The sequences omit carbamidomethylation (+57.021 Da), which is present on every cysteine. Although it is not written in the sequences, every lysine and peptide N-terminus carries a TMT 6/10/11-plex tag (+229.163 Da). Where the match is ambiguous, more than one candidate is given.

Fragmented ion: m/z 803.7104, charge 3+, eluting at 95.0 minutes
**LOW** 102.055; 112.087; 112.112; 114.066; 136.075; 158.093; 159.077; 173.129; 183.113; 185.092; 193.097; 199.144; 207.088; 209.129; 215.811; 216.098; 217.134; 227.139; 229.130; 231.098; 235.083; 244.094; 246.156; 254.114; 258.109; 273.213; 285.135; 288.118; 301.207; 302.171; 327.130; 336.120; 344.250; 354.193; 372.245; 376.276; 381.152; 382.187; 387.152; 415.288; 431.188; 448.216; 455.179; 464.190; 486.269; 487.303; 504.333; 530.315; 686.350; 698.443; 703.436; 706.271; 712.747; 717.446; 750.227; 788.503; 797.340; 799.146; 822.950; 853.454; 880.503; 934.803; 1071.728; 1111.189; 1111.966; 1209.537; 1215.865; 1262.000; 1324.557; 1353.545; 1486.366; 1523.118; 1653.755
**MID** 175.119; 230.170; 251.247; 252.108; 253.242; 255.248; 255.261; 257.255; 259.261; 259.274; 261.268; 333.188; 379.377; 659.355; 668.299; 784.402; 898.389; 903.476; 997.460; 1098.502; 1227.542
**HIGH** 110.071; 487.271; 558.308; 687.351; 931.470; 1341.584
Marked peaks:
687.351,b5
110.071,imm(H)
487.271,b3
931.470,b7
1341.584,y12
558.308,b4
333.188,y3
903.476,a7
659.355,a5
230.170,cleaved tag
784.402,b6
898.389,y8
175.119,y1
1098.502,y10
668.299,y6
997.460,y9
252.108,internal HN
1227.542,y11
301.207,b1
102.055,imm(E)
136.075,imm(Y)
229.130,y2-NH3
372.245,b2
797.340,y7
387.152,internal ADAE
231.098,internal ET
273.213,a1
244.094,internal NE
431.188,y4-NH3
158.093,y1-NH3
1324.557,y12-NH3
448.216,y4
288.118,internal TEG
1209.537,y11-H2O
530.315,a4
246.156,y2
381.152,internal HNE
112.087,imm(R-NH3)
344.250,a2
382.187,internal PFH
258.109,internal ADA
159.077,internal SA
336.120,internal GYD
302.171,internal TVT
285.135,internal FH
216.098,y4-NH3²⁺
Candidates, best first:
1. AADAEPFHNETVTEGYDSAR [99%]
Mods: only the fixed ones | Intensity explained: 72% | Bonds covered: 18 of 19 | Protein: Uncharacterized protein (MGAL_10B030919, A0A8B6G9Z3) | Residues: 67-86 | Taxon: Mytilus galloprovincialis | Neutral mass: 2408.109 Da

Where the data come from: Organism: Mytilus galloprovincialis. The protease used was trypsin. Mass spectrometer used: LTQ Orbitrap Elite.